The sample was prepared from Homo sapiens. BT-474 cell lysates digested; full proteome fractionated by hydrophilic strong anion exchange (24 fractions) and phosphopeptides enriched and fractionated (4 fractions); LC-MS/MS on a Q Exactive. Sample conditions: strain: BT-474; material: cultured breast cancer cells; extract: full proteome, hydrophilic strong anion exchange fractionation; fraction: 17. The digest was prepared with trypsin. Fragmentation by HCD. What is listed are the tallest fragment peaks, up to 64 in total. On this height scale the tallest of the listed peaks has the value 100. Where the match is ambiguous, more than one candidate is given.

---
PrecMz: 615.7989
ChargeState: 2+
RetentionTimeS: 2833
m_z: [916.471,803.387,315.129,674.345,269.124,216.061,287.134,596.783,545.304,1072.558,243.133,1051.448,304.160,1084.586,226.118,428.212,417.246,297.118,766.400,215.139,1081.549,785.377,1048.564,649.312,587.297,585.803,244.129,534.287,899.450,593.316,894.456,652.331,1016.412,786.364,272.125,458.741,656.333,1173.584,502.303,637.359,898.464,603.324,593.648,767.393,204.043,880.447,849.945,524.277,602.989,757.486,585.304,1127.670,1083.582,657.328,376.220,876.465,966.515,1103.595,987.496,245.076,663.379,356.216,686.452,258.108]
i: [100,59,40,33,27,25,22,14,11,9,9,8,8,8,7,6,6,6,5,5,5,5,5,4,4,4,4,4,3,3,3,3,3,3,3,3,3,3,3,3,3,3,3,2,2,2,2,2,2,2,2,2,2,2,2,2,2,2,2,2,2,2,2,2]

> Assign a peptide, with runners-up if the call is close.
(carb)-DGVLEEQIER [confident, 99%]

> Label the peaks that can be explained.
y2 = 304.160, y3 = 417.246, y4 = 545.304, y5 = 674.345, y6 = 803.387, y7 = 916.471, y7²⁺ = 458.741, y9 = 1072.558, b2 = 216.061, b3 = 315.129, b4 = 428.212, y5-H2O = 656.333, y6-H2O = 785.377, y6-NH3 = 786.364, y7-H2O = 898.464, y7-NH3 = 899.450, b3-H2O = 297.118, a3 = 287.134, int(LE-CO) = 215.139, int(LE) = 243.133, int(EQ) = 258.108

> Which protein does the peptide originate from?
Nuclear cap-binding protein subunit 1 (NCBP1, Q09161), residues 685 to 694.

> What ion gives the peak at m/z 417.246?
It is y3 at m/z 417.246: the last 3 residues (IER), charge 1+.